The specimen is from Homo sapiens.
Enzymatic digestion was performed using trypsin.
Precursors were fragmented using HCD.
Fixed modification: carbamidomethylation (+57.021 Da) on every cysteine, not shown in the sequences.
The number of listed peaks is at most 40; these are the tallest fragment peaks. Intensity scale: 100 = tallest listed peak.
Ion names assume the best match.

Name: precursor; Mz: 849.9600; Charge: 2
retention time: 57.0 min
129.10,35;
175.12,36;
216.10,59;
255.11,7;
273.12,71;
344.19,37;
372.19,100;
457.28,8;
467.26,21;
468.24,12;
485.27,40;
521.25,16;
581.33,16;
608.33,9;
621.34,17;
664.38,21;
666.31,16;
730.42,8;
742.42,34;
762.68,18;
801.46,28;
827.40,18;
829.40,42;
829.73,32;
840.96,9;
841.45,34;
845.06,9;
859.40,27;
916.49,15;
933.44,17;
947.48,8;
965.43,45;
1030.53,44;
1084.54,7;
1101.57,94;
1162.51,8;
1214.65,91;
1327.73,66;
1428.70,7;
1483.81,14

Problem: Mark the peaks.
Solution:
- y6, 730.42
- y7, 801.46
- y8, 916.49
- y9, 1030.53
- y10, 1101.57
- y11, 1214.65
- y12, 1327.73
- y12²⁺, 664.38
- y14²⁺, 742.42
- b2, 216.10
- b3, 273.12
- b4, 372.19
- b5, 485.27
- y1-H2O, 129.10
- y10-NH3, 1084.54
- b3-H2O, 255.11
- b5-H2O, 467.26
- b5-NH3, 468.24
- b6-NH3, 581.33
- a4, 344.19
- a5, 457.28
- precursor-H2O²⁺, 840.96
- precursor-NH3²⁺, 841.45

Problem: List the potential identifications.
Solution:
#1 NTGVILANDANAERLK, 0.99

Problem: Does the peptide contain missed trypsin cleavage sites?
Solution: 1 in total, after R14.

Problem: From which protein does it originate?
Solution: 28S rRNA (cytosine(4447)-C(5))-methyltransferase (NOP2, P46087), residues 408 to 423.